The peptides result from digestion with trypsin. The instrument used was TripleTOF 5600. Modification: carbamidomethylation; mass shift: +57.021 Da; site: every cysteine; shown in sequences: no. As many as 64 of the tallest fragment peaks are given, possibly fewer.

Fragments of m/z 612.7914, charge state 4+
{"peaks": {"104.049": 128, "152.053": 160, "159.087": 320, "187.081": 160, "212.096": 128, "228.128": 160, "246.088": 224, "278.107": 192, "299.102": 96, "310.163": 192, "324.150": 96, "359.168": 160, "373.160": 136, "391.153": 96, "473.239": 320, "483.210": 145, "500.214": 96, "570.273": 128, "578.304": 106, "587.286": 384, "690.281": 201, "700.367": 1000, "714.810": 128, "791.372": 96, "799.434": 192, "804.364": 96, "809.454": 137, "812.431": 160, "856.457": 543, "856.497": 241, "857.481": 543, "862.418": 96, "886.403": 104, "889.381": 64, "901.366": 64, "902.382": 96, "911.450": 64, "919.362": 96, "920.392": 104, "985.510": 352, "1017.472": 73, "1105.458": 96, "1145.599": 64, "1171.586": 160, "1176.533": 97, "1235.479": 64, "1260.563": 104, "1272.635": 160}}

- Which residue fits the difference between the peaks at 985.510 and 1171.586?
  The two peaks differ by 186.076; this matches tryptophan (W), residue mass 186.079.

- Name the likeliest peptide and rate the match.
  MNIDTDTQWATWEGVLNYYK
Assignment confidence: high, 99%

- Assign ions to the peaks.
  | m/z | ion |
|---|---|
| 246.088 | b2 |
| 359.168 | b3 |
| 473.239 | y3 |
| 587.286 | y4 |
| 690.281 | b6 |
| 700.367 | y5 |
| 799.434 | y6 |
| 856.457 | y7 |
| 901.366 | b8-H2O |
| 985.510 | y8 |
| 1105.458 | b9 |
| 1171.586 | y9 |
| 1272.635 | y10 |